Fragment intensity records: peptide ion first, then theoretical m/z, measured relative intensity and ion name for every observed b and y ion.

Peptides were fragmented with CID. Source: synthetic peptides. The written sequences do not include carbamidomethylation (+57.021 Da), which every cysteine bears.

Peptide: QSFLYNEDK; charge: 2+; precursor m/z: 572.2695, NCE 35
216.098:4 [b2+]
253.116:1 [y4++]
262.140:7 [y2+]
334.648:1 [y5++]
363.166:4 [b3+]
391.182:7 [y3+]
391.190:7 [y6++]
464.724:10 [y7++]
476.250:3 [b4+]
505.225:62 [y4+]
508.240:1 [y8++]
639.314:1 [b5+]
668.289:100 [y5+]
753.357:1 [b6+]
781.373:23 [y6+]
882.399:2 [b7+]
928.441:17 [y7+]
997.426:2 [b8+]
1015.473:3 [y8+]

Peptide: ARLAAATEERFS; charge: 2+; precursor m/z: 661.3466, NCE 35
228.146:4 [b2+]
253.118:2 [y2+]
277.674:1 [b6++]
328.198:1 [b7++]
341.230:1 [b3+]
384.680:1 [y6++]
409.219:16 [y3+]
412.267:3 [b4+]
420.198:1 [y7++]
457.241:5 [b9++]
483.304:4 [b5+]
491.235:2 [y9++]
535.291:49 [b10++]
538.262:100 [y4+]
547.777:1 [y10++]
554.341:15 [b6+]
608.825:16 [b11++]
655.389:3 [b7+]
667.305:1 [y5+]
768.352:9 [y6+]
784.431:55 [b8+]
839.389:12 [y7+]
910.427:12 [y8+]
913.474:23 [b9+]
981.464:14 [y9+]
1069.575:1 [b10+]
1094.548:20 [y10+]

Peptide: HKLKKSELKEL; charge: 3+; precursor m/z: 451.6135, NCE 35
132.102:5 [y1+]
195.123:2 [y3++]
254.174:13 [b4++]
261.145:2 [y2+]
266.161:22 [b2+]
316.187:1 [y5++]
318.221:100 [b5++]
359.703:3 [y6++]
361.737:12 [b6++]
379.245:15 [b3+]
389.239:10 [y3+]
423.750:29 [y7++]
426.259:14 [b7++]
482.801:13 [b8++]
487.798:9 [y8++]
502.324:13 [y4+]
507.340:16 [b4+]
544.340:66 [y9++]
546.848:92 [b9++]
608.387:60 [y10++]
611.369:66 [b10++]
631.366:8 [y5+]
635.435:2 [b5+]
718.398:35 [y6+]
722.467:1 [b6+]
846.493:6 [y7+]
851.510:3 [b7+]
964.594:5 [b8+]
974.588:3 [y8+]
1087.672:1 [y9+]

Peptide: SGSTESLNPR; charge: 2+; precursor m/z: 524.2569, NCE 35
175.119:6 [y1+]
232.093:8 [b3+]
272.172:100 [y2+]
333.140:5 [b4+]
358.190:1 [y6++]
386.215:86 [y3+]
408.714:12 [y7++]
452.230:27 [y8++]
462.183:31 [b5+]
480.741:3 [y9++]
499.299:32 [y4+]
549.215:7 [b6+]
586.331:98 [y5+]
662.299:22 [b7+]
715.373:45 [y6+]
776.342:43 [b8+]
816.421:22 [y7+]
873.395:3 [b9+]
903.453:4 [y8+]
960.474:1 [y9+]

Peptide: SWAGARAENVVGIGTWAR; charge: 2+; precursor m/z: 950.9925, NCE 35
274.119:2 [b2+]
345.156:3 [b3+]
402.177:2 [b4+]
432.235:10 [y3+]
472.223:2 [b9++]
473.214:5 [b5+]
533.283:4 [y4+]
571.291:3 [b11++]
590.305:35 [y5+]
601.320:7 [y11++]
629.315:21 [b6+]
636.838:1 [y12++]
656.344:2 [b13++]
684.855:4 [b14++]
700.353:11 [b7+]
703.389:13 [y6+]
714.889:5 [y13++]
735.378:6 [b15++]
750.408:11 [y14++]
760.410:68 [y7+]
778.918:24 [y15++]
814.437:20 [y16++]
829.395:64 [b8+]
859.478:56 [y8+]
863.937:10 [b17++]
907.476:25 [y17++]
943.438:22 [b9+]
958.547:17 [y9+]
1042.506:31 [b10+]
1072.590:90 [y10+]
1141.575:62 [b11+]
1198.596:24 [b12+]
1201.632:37 [y11+]
1272.670:100 [y12+]
1311.680:49 [b13+]
1368.702:21 [b14+]
1428.771:2 [y13+]
1469.750:16 [b15+]
1556.829:1 [y15+]
1627.866:3 [y16+]
1655.829:7 [b16+]
1726.866:43 [b17+]

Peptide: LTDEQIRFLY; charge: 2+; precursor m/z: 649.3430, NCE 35
182.081:1 [y1+]
215.139:3 [b2+]
295.165:5 [y2+]
330.166:2 [b3+]
356.213:1 [y5++]
420.242:1 [y6++]
428.730:3 [b7++]
442.234:7 [y3+]
459.209:4 [b4+]
484.764:1 [y7++]
502.264:30 [b8++]
542.277:1 [y8++]
558.806:100 [b9++]
587.267:7 [b5+]
592.801:2 [y9++]
598.335:32 [y4+]
700.351:12 [b6+]
711.419:13 [y5+]
839.477:8 [y6+]
856.452:23 [b7+]
968.520:4 [y7+]
1003.521:25 [b8+]
1083.547:12 [y8+]
1116.605:21 [b9+]
1184.595:1 [y9+]

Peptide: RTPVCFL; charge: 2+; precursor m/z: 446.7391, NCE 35
132.102:7 [y1+]
258.156:8 [b2+]
279.170:55 [y2+]
307.658:9 [b5++]
355.209:1 [b3+]
381.192:100 [b6++]
439.201:24 [y3+]
454.277:24 [b4+]
538.269:1 [y4+]
614.308:76 [b5+]
635.322:9 [y5+]
736.370:1 [y6+]
761.376:72 [b6+]

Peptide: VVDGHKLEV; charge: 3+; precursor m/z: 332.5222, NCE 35
118.086:1 [y1+]
199.144:8 [b2+]
244.658:1 [y4++]
247.129:1 [y2+]
254.629:2 [b5++]
313.187:1 [y5++]
314.171:3 [b3+]
318.677:1 [b6++]
341.698:8 [y6++]
360.213:1 [y3+]
371.193:1 [b4+]
375.219:1 [b7++]
399.211:64 [y7++]
439.740:7 [b8++]
448.745:100 [y8++]
488.308:1 [y4+]
508.251:1 [b5+]
625.367:1 [y5+]
636.346:1 [b6+]
682.388:1 [y6+]
749.430:1 [b7+]
797.415:1 [y7+]

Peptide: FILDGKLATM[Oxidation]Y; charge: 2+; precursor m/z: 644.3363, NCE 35
182.081:1 [y1+]
261.160:37 [b2+]
329.117:11 [y2+]
337.697:1 [b6++]
374.244:9 [b3+]
394.239:1 [b7++]
400.205:1 [y7++]
430.164:25 [y3+]
457.718:1 [y8++]
480.282:1 [b9++]
489.271:13 [b4+]
501.201:5 [y4+]
514.260:19 [y9++]
546.292:3 [b5+]
553.799:21 [b10++]
570.802:2 [y10++]
614.285:6 [y5+]
674.387:5 [b6+]
742.380:4 [y6+]
787.471:8 [b7+]
799.402:27 [y7+]
858.508:31 [b8+]
914.429:45 [y8+]
959.556:11 [b9+]
1027.513:100 [y9+]
1106.591:4 [b10+]
1140.597:1 [y10+]